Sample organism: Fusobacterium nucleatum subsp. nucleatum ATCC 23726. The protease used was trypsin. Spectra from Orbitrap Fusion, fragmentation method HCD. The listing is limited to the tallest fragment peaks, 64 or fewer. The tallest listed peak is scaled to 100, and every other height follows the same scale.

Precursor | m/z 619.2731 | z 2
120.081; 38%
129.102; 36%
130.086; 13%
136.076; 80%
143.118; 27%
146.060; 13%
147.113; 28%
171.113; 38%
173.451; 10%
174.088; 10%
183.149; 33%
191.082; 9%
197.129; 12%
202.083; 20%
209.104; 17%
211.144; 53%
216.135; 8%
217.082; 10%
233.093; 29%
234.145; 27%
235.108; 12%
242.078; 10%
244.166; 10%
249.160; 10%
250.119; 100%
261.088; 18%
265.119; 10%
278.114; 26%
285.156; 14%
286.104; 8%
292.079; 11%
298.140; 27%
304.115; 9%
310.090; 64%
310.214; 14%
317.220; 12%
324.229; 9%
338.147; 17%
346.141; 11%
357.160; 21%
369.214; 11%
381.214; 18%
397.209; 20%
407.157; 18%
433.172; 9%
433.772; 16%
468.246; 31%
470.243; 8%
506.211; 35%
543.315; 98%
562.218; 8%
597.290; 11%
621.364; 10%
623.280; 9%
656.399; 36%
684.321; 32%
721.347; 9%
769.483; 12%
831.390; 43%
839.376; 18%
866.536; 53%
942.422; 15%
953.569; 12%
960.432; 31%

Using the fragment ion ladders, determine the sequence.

Taking the precursor at m/z 619.2731 with its charge of 2+, we get a neutral mass of 1236.532 Da.

y fragments, read from the C-terminus, starting with one water and one proton (19.018):
y1 147.113: +128.095 = K
y2 234.145: +87.032 = S
y3 381.214: +147.069 = F
y4 468.246: +87.032 = S
y5 597.290: +129.044 = E
y6 684.321: +87.031 = S
y7 831.390: +147.069 = F
y8 960.432: +129.042 = E
MH+ minus the last y ion: 277.11 = a gap that could be N + Y

b ions: N-terminus first, starting mass one proton (1.007):
b2 278.114: +277.107 = a gap that could be N + Y
b3 407.157: +129.043 = E

So far the sequence reads <gap 277.107>EFSESFSK, with masses in place of the unread parts.

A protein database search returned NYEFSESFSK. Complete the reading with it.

277.107: NY, 277.106 by calculation
Total: 1236.530 Da calculated, 1236.532 Da from the precursor.

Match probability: 99%
Peaks accounted for:
120.081 Imm-F
129.102 y1-H2O
130.086 y1-NH3
136.076 Imm-Y
147.113 y1
216.135 y2-H2O
234.145 y2
250.119 a2
261.088 b2-NH3
278.114 b2
286.104 int. SES-H2O
304.115 int. SES
381.214 y3
407.157 b3
468.246 y4
597.290 y5
684.321 y6
831.390 y7
942.422 y8-H2O
960.432 y8
Likely also present: VANSPILPEAVK, charge 2, m/z 619.36; its peaks: b2 171.113, b3 285.156, y3 317.220, y5 543.315, y6 656.399, y7 769.483, y8 866.536, y9 953.569